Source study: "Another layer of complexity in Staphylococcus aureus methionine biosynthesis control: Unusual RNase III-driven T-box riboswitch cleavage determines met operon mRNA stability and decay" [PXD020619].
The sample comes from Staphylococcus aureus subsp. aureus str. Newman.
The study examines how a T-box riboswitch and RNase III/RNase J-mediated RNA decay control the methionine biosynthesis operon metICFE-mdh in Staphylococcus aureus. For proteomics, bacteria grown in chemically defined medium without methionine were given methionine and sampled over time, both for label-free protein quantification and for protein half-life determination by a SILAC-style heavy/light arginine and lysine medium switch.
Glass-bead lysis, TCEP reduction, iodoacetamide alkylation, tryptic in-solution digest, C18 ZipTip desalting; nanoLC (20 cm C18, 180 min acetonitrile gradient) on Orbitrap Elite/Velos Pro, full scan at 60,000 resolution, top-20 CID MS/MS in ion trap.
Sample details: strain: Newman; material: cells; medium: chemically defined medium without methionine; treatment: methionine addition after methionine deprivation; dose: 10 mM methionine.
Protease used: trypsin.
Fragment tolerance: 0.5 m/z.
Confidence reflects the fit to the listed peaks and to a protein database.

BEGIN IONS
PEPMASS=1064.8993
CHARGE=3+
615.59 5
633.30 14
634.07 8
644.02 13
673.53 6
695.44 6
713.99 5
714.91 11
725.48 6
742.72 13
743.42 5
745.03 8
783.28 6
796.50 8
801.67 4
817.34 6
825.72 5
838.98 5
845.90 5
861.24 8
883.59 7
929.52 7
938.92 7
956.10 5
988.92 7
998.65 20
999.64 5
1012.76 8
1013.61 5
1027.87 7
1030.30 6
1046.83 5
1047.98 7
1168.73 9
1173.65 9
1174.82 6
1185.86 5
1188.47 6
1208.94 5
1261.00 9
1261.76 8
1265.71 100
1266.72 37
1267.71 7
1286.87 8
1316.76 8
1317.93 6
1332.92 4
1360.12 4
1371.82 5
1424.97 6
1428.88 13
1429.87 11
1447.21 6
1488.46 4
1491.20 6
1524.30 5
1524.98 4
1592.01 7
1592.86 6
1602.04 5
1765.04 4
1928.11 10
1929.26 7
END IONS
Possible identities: {"IVSFLIKQDEISEVYYPGLTTAHLEQAK": "55%", "IVSFLIKQDEISEVYYPGLTATHLEQAK": "45%"}
Peak assignments for the leading candidate: 725.48 (y6) | 998.65 (y9 +TTA) | 1168.73 (y11 +GL) | 1265.71 (y12 +P) | 633.30 (y12^2+) | 1428.88 (y13 +Y) | 714.91 (y13^2+) | 1592.01 (y14 +Y) | 1261.00 (y22^2+) | 673.53 (b6) | 929.52 (b8 +KQ) | 1173.65 (b10 +DE) | 1286.87 (b11 +I) | 644.02 (b11^2+) | 1602.04 (b14 +SEV) | 1765.04 (b15 +Y) | 1928.11 (b16 +Y) | 1488.46 (b26^2+) | 999.64 (y9 13C) | 1174.82 (b10 13C) | 1266.72 (y12 13C) | 1429.87 (y13 13C) | 1592.86 (y14 13C) | 1929.26 (b16 13C)